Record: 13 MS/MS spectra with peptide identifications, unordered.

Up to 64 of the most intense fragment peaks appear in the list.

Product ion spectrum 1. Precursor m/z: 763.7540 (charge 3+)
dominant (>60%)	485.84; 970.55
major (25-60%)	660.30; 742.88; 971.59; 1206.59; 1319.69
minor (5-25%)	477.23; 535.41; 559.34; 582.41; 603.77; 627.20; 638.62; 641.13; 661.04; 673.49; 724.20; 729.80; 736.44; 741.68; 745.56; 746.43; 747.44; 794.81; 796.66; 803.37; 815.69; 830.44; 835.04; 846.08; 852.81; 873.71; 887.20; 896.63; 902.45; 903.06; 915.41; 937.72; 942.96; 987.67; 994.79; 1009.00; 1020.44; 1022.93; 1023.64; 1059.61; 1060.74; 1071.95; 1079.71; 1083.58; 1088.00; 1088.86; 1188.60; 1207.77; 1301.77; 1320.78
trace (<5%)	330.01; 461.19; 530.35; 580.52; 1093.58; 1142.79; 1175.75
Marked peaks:
* 559.34 = y5+
* 660.30 = y6+ +T
* 970.55 = y9+ +PNV
* 485.84 = y9++
* 1083.58 = y10+ +I
* 673.49 = y12++ +DF
* 729.80 = y13++ +I
* 461.19 = b4+
* 1059.61 = b10+
* 530.35 = b10++
* 1206.59 = b11+ +F
* 603.77 = b11++
* 1319.69 = b12+ +I
* 815.69 = b15++ +PNV
* 1071.95 = b20++
* 1079.71 = y20-H2O++
* 330.01 = b3-H2O+
* 1188.60 = b11-H2O+
* 1060.74 = b10+ iso1
* 1207.77 = b11+ iso1
* 1320.78 = b12+ iso1
Possible identities:
1. LFSIGEALIDFIPNVTNANLK, 0.99
Mods: none | Calculated mass: 2288.2416 Da | Protein: Uncharacterized protein (NWMN_1947, A0A0H3K9I5) | Organism: Staphylococcus aureus | Order taken from the database: L1-I4, G5-L8, P13-V15, N17-L20

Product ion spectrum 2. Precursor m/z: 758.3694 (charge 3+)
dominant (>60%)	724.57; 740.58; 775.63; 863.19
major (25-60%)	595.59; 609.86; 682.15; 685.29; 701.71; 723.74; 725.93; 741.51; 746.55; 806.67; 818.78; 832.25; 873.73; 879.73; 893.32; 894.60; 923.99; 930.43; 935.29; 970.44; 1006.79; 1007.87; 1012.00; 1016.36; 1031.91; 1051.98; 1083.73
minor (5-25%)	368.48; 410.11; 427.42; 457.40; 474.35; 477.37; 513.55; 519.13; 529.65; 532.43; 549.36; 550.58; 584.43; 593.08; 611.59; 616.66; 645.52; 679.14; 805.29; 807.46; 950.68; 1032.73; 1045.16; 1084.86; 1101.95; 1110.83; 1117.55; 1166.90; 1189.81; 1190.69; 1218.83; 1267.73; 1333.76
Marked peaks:
* 477.37 = y4+
* 893.32 = y8+
* 1006.79 = y9+ +L
* 1218.83 = y11+ +PD
* 609.86 = y11++
* 1333.76 = y12+ +D
* 775.63 = y14++ +SE
* 832.25 = y15++ +I
* 923.99 = y17++ +AL
* 427.42 = b5+
* 611.59 = b7+ +AL
* 724.57 = b8+ +I
* 1267.73 = b13+
* 682.15 = b14-H2O++
* 1007.87 = y9+ iso1
Possible identities:
1. GAANLALISEDPDLMDGIDSQK, 0.90
Mods: none | Calculated mass: 2272.0893 Da | Protein: Aminopeptidase PepS (pepS, A0A0H3K9D2) | Organism: Staphylococcus aureus | Order taken from the database: G1-L5, A6-L7, S9-E10, P12-D13, M15-I18, D19-K22

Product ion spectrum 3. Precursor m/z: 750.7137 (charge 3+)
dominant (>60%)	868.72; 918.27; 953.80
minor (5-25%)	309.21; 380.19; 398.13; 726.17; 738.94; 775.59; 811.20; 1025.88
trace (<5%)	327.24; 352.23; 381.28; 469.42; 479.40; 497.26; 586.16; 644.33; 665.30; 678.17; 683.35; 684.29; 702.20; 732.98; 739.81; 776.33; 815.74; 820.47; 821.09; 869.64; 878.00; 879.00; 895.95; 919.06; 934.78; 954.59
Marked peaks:
* 726.17 = y13++
* 775.59 = y14++ +V
* 811.20 = y15++ +A
* 868.72 = y16++ +D
* 918.27 = y17++ +V
* 953.80 = y18++ +A
* 1025.88 = y20++ +GS
* 327.24 = b4-H2O+
* 398.13 = b5-H2O+
* 497.26 = b6-H2O+
Possible identities:
1. EAGSAVDAVFESIQNSLAKGEK, 0.90
Mods: none | Calculated mass: 2249.1176 Da | Protein: DNA-binding protein HU (hup, Q99U17) | Organism: Staphylococcus aureus | Order taken from the database: E1-A2, G3-S4, F10-K22

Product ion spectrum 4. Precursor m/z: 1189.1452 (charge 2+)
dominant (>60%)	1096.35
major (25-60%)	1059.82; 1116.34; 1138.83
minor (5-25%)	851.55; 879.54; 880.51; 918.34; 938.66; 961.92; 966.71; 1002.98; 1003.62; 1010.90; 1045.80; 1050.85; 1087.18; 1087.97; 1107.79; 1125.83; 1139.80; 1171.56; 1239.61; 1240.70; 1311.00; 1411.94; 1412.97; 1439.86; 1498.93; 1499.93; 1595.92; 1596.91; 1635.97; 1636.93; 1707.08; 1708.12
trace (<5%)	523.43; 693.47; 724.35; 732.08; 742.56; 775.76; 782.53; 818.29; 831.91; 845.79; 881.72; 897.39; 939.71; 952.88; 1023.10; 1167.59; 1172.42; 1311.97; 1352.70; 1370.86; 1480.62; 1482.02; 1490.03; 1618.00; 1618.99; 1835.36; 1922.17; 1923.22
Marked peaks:
* 782.53 = y7+
* 938.66 = y8+ +R
* 1138.83 = y10+ +TV
* 1311.00 = y12+ +GD
* 1411.94 = y13+ +T
* 1498.93 = y14+ +S
* 1635.97 = y15+ +H
* 1707.08 = y16+ +A
* 1922.17 = y19+ +SGA
* 961.92 = y19++
* 1096.35 = y22++ +GLV
* 742.56 = b9+
* 879.54 = b10+ +H
* 966.71 = b11+ +S
* 1239.61 = b14+ +TGD
* 1439.86 = b16+ +TV
* 1595.92 = b17+ +R
* 1059.82 = b22++
* 1116.34 = b23++ +I
* 1618.00 = y15-H2O+
* 1087.18 = y22-H2O++
* 724.35 = b9-H2O+
* 1050.85 = b22-H2O++
* 851.55 = a10+
* 880.51 = b10+ iso1
* 939.71 = y8+ iso1
* 1139.80 = y10+ iso1
* 1240.70 = b14+ iso1
* 1311.97 = y12+ iso1
* 1412.97 = y13+ iso1
* 1499.93 = y14+ iso1
* 1596.91 = b17+ iso1
* 1636.93 = y15+ iso1
* 1708.12 = y16+ iso1
* 1923.22 = y19+ iso1
Possible identities:
1. ADGLVSGAAHSTGDTVRPALQIIK, 0.99
Mods: none | Calculated mass: 2376.2761 Da | Protein: Phosphate acetyltransferase (pta, P65862) | Organism: Staphylococcus aureus | Order taken from the database: A1-D2, G3-V5, S6-A8, G13-D14, T15-V16, P18-I22

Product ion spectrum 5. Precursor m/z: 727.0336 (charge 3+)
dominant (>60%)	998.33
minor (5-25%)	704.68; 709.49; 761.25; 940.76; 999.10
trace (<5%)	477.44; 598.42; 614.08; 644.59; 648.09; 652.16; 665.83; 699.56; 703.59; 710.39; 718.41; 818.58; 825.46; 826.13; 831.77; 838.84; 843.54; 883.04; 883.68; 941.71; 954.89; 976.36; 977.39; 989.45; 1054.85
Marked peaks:
* 648.09 = y11++
* 704.68 = y12++ +I
* 761.25 = y13++ +I
* 825.46 = y14++ +E
* 883.04 = y15++ +D
* 940.76 = y16++ +D
* 998.33 = y17++ +D
* 703.59 = y18+++ +L
* 843.54 = b15-H2O++
Possible identities:
1. ALDDDEIIELVDKSFGMLR, 0.99
Mods: none | Calculated mass: 2178.0878 Da | Protein: Peptide methionine sulfoxide reductase MsrB (msrB, A6QGX4) | Organism: Staphylococcus aureus | Order taken from the database: E9-R19

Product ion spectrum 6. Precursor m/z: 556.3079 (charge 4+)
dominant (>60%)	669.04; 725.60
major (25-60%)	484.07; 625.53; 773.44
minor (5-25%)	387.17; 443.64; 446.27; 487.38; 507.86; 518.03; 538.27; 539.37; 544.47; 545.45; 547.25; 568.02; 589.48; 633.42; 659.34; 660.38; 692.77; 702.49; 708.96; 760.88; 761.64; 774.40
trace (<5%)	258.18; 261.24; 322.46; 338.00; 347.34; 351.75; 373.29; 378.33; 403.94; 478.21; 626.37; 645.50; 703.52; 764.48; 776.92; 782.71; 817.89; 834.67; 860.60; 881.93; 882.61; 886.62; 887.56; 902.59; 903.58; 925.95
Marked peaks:
* 347.34 = y3+ +VTK
* 568.02 = y10++
* 625.53 = y11++ +D
* 669.04 = y12++ +S
* 725.60 = y13++ +I
* 484.07 = y13+++
* 760.88 = y14++ +A
* 507.86 = y14+++
* 373.29 = b3+ +KML
* 589.48 = b5+ +SE
* 702.49 = b6+ +I
* 773.44 = b7+ +A
* 886.62 = b8+ +I
* 487.38 = b9++ +S
* 708.96 = b13++
* 782.71 = b14++ +F
* 659.34 = y6+ or b18+++
* 692.77 = b19+++ or y19-H2O+++
* 703.52 = b6+ iso1
* 774.40 = b7+ iso1
* 887.56 = b8+ iso1
Possible identities:
1. KMLSEIAISDEKAFAQLVTK, 0.99
Mods: none | Calculated mass: 2221.2028 Da | Protein: Large ribosomal subunit protein bL20 (rplT, A6QHL2) | Organism: Staphylococcus aureus | Order taken from the database: K1-L3, S4-E5, E11-A13, A15-L17, V18-K20

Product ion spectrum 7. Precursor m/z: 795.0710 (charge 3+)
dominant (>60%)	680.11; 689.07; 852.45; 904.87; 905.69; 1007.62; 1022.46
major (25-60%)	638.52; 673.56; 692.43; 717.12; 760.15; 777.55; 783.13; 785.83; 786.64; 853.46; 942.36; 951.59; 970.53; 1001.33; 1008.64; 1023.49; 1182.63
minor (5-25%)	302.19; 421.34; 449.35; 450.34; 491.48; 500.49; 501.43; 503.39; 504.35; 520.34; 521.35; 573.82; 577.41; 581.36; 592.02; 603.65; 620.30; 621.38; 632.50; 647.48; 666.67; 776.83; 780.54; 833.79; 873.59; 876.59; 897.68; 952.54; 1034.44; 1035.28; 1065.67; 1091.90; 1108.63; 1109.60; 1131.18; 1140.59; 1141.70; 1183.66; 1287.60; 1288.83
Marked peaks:
* 501.43 = y5+
* 632.50 = y6+ +M
* 1007.62 = y9+ +PMF
* 504.35 = y9++
* 1108.63 = y10+ +T
* 833.79 = y15++
* 1001.33 = y18++ +HTP
* 520.34 = b5+
* 621.38 = b6+ +T
* 500.49 = b10++
* 573.82 = b11++ +F
* 638.52 = b12++ +E
* 689.07 = b13++ +T
* 876.59 = b16++ +PMF
* 942.36 = b17++ +M
* 680.11 = b13-H2O++
* 1008.64 = y9+ iso1
* 1109.60 = y10+ iso1
Possible identities:
1. LGIVHTPHGSFETPMFMPVGTK, 0.90
Mods: none | Calculated mass: 2382.1864 Da | Protein: Queuine tRNA-ribosyltransferase (tgt, A6QHI1) | Organism: Staphylococcus aureus | Order taken from the database: L1-V4, H8-S10, P14-F16, P18-K22

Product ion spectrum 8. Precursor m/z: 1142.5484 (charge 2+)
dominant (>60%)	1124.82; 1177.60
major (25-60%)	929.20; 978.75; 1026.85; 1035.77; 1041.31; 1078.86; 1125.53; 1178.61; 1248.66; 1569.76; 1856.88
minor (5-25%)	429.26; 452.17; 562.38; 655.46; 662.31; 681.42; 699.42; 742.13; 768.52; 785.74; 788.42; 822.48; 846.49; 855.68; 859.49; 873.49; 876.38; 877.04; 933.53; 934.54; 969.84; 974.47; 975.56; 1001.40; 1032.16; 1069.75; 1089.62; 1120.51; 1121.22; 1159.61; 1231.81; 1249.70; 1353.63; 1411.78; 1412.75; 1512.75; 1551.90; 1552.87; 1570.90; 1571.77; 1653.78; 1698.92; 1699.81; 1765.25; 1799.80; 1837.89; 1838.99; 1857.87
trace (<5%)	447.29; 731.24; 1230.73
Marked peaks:
* 447.29 = y4+
* 562.38 = y5+ +D
* 699.42 = y6+ +H
* 846.49 = y7+ +F
* 933.53 = y8+ +S
* 1177.60 = y10+ +PF
* 1248.66 = y11+ +A
* 1411.78 = y12+ +Y
* 1512.75 = y13+ +T
* 1569.76 = y14+ +G
* 1698.92 = y15+ +E
* 1799.80 = y16+ +T
* 1856.88 = y17+ +G
* 929.20 = y17++
* 978.75 = y18++ +V
* 1035.77 = y19++ +N
* 873.49 = b9+
* 1837.89 = b17+
* 1041.31 = b19++ +KD
* 1069.75 = b20++ +G
* 429.26 = y4-H2O+
* 681.42 = y6-H2O+
* 1159.61 = y10-H2O+
* 1230.73 = y11-H2O+
* 1089.62 = b11-H2O+
* 934.54 = y8+ iso1
* 1178.61 = y10+ iso1
* 1249.70 = y11+ iso1
* 1412.75 = y12+ iso1
* 1570.90 = y14+ iso1
* 1699.81 = y15+ iso1
* 1857.87 = y17+ iso1
Possible identities:
1. TINVGTEGTYAPFSFHDKDGK, 0.99
Mods: none | Calculated mass: 2283.0808 Da | Protein: Amino acid ABC transporter, amino acid-binding protein (NWMN_2313, A0A0H3KAB2) | Organism: Staphylococcus aureus | Order taken from the database: T1-I2, P12-F13, K18-D19

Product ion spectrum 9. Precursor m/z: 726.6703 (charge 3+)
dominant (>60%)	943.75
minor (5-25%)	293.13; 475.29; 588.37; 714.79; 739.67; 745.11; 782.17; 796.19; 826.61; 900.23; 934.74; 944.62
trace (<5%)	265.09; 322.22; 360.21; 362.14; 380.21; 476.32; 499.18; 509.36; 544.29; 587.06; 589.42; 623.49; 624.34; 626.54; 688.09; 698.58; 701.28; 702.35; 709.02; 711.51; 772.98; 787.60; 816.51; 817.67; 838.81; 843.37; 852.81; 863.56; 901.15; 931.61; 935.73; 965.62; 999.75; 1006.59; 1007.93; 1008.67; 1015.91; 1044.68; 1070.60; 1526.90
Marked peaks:
* 360.21 = y3+ +QGR
* 475.29 = y4+ +D
* 588.37 = y5+ +L
* 816.51 = y7+ +DI
* 931.61 = y8+ +D
* 587.06 = y10++ +KL
* 688.09 = y12++ +SD
* 745.11 = y13++ +N
* 826.61 = y14++ +Y
* 900.23 = y15++ +F
* 943.75 = y16++ +S
* 1007.93 = y17++ +E
* 293.13 = b2+ +YE
* 380.21 = b3+ +S
* 796.19 = b13++
* 265.09 = a2+
* 476.32 = y4+ iso1
* 589.42 = y5+ iso1
Possible identities:
1. YESFYNSDKLDDILDQGR, 0.99
Mods: none | Calculated mass: 2176.9913 Da | Protein: Tryptophan--tRNA ligase (trpS, P67592) | Organism: Staphylococcus aureus | Order taken from the database: S7-D8, K9-L10, D12-I13, Q16-R18

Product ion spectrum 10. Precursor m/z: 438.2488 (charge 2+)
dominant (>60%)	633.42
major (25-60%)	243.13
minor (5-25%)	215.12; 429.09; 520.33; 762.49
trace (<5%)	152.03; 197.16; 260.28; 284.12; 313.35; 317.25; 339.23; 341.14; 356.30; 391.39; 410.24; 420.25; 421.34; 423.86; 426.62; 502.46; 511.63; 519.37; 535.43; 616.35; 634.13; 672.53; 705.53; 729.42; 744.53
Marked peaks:
* 260.28 = y2+ +LK
* 391.39 = y3+ +M
* 520.33 = y4+ +E
* 633.42 = y5+ +I
* 762.49 = y6+ +E
* 243.13 = b2+ +LE
* 356.30 = b3+ +I
* 729.42 = b6+ +EML
* 215.12 = a2+
* 429.09 = precursor-H2O++
Possible identities:
1. LEIEMLK, 0.99
Mods: none | Calculated mass: 874.4834 Da | Protein: Probable endonuclease 4 (nfo, A6QHA0) | Organism: Staphylococcus aureus | Order taken from the database: none

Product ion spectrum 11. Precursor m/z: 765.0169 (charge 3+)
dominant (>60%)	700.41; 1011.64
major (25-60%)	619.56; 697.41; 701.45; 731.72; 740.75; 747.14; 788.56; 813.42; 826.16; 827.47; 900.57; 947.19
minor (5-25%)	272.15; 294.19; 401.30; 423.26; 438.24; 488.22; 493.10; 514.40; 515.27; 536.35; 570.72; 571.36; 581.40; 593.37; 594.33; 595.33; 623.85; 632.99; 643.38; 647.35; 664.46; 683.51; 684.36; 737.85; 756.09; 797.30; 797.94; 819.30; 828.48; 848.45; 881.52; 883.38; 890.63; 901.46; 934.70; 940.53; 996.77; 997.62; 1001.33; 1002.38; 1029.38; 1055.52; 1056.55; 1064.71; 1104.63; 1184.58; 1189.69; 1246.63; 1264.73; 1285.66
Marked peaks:
* 272.15 = y2+ +PR
* 401.30 = y3+ +E
* 514.40 = y4+ +L
* 643.38 = y5+ +E
* 700.41 = y6+ +G
* 813.42 = y7+ +I
* 900.57 = y8+ +S
* 1104.63 = y10+ +GF
* 1264.73 = y11+ +C(cam)
* 632.99 = y11++
* 737.85 = y13++ +PI
* 819.30 = b7+
* 1029.38 = b9+ +PI
* 1189.69 = b10+ +C(cam)
* 595.33 = b10++
* 697.41 = b12++ +GF
* 740.75 = b13++ +S
* 797.30 = b14++ +I
* 826.16 = b15++ +G
* 890.63 = b16++ +E
* 947.19 = b17++ +L
* 1011.64 = b18++ +E
* 883.38 = y8-NH3+
* 1064.71 = y19-H2O++
* 788.56 = b14-H2O++
* 881.52 = b16-H2O++
* 423.26 = a4+
* 623.85 = b11++ or y11-H2O++
* 701.45 = y6+ iso1
* 901.46 = y8+ iso1
Possible identities:
1. FSESHAC(cam)PIC(cam)GFSIGELEPR, 0.99
Mods: carbamidomethylation on C7 and carbamidomethylation on C10 | Calculated mass: 2292.0303 Da | Protein: UvrABC system protein A (uvrA, P63382) | Organism: Staphylococcus aureus | Order taken from the database: F1-C7, P8-I9, G11-F12, P19-R20

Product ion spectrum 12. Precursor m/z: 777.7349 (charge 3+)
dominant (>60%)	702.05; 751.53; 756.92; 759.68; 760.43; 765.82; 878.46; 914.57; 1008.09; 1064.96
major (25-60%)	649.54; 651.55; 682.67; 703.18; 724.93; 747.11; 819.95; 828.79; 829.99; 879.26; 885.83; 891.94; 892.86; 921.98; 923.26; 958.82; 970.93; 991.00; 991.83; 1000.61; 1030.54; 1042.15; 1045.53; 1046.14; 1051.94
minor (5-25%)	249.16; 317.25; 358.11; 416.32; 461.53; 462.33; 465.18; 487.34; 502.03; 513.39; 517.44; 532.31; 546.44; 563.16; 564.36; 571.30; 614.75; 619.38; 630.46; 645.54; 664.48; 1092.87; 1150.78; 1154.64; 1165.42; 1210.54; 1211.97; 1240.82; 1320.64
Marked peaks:
* 317.25 = y3+ +IGK
* 416.32 = y4+ +V
* 487.34 = y5+ +A
* 546.44 = y10++
* 651.55 = y12++ +PI
* 1045.53 = y19++
* 1030.54 = b9+
* 1240.82 = b11+ +PI
* 923.26 = b16++
* 958.82 = b17++ +A
* 1008.09 = b18++ +V
* 1064.96 = b19++ +I
* 1092.87 = b20++ +G
* 564.36 = b10++ or b5-H2O+
Possible identities:
1. LQPENSTMEPIYLDNVAVIGK, 0.90
Mods: none | Calculated mass: 2330.1828 Da | Protein: LexA repressor (lexA, A6QGP1) | Organism: Staphylococcus aureus | Order taken from the database: L1-Q2, P3-E9, P10-I11, Y12-V16

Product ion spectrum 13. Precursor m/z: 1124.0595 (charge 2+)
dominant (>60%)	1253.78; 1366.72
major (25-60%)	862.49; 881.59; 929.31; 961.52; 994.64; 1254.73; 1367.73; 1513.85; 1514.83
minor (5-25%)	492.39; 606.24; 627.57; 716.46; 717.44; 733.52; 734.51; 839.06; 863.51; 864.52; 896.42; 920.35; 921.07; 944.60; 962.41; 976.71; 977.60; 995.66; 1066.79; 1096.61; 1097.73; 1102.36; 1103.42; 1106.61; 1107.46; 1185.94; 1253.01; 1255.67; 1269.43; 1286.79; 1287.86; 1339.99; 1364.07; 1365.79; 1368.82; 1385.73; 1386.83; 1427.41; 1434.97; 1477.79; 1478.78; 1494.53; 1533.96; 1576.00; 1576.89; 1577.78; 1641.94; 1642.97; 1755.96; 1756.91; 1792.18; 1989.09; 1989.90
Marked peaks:
* 492.39 = y4+
* 734.51 = y6+ +QN
* 881.59 = y7+ +F
* 994.64 = y8+ +I
* 1286.79 = y10+ +YE
* 1385.73 = y11+ +V
* 1514.83 = y12+ +E
* 733.52 = b6+
* 862.49 = b7+ +E
* 961.52 = b8+ +V
* 1253.78 = b10+ +YE
* 627.57 = b10++
* 1366.72 = b11+ +I
* 1513.85 = b12+ +F
* 1641.94 = b13+ +Q
* 1755.96 = b14+ +N
* 976.71 = y8-H2O+
* 977.60 = y8-NH3+
* 944.60 = b8-NH3+
* 1096.61 = a9+
* 716.46 = b6-NH3+ or y6-H2O+
* 1106.61 = b9-H2O+ or y9-NH3+
* 962.41 = b8+ iso1
* 995.66 = y8+ iso1
* 1254.73 = b10+ iso1
* 1287.86 = y10+ iso1
* 1367.73 = b11+ iso1
* 1386.83 = y11+ iso1
* 1642.97 = b13+ iso1
Possible identities:
1. RFNVSEEVYEIFQNTMLK, 0.99
Mods: none | Calculated mass: 2246.1042 Da | Protein: Transketolase (tkt, P66962) | Organism: Staphylococcus aureus | Order taken from the database: R1-E6, Y9-E10, T15-K18

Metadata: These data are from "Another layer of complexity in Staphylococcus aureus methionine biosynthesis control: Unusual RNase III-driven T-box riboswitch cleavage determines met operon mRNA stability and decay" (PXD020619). Species: Staphylococcus aureus subsp. aureus str. Newman. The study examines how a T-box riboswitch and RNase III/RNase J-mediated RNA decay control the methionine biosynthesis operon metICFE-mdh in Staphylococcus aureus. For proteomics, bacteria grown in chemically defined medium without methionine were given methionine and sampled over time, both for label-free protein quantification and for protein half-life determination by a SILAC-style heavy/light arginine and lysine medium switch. Protein cleavage by trypsin. Fragments were measured at unit resolution, so match them within 0.5 m/z.